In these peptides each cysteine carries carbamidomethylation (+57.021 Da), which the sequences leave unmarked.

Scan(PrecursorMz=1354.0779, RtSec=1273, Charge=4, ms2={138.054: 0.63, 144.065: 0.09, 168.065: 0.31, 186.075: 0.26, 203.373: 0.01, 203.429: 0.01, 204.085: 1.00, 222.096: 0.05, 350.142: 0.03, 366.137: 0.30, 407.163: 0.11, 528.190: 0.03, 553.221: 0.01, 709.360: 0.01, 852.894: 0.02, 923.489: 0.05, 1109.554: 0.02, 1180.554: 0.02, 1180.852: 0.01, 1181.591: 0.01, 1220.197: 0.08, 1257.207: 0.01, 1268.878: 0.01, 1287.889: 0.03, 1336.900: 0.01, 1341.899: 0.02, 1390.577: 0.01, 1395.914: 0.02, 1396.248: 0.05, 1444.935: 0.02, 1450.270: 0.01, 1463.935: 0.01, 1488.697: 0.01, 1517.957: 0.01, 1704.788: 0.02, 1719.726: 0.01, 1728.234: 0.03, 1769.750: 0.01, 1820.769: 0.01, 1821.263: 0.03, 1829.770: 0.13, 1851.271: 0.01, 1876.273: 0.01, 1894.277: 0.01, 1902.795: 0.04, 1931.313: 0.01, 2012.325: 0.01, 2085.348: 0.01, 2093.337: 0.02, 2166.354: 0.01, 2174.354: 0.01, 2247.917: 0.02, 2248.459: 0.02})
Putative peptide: no confident match
Measured neutral mass: 5412.282 Da

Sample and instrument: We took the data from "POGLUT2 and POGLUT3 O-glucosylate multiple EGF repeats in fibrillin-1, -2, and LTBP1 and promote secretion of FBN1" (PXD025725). The sample analysed here came from Homo sapiens. Conditions of this sample: strain: HEK293T; material: recombinant protein purified from conditioned medium; genotype: wild type; protein: LTBP1. Digest: trypsin. The instrument was Q Exactive, and the fragmentation method was HCD.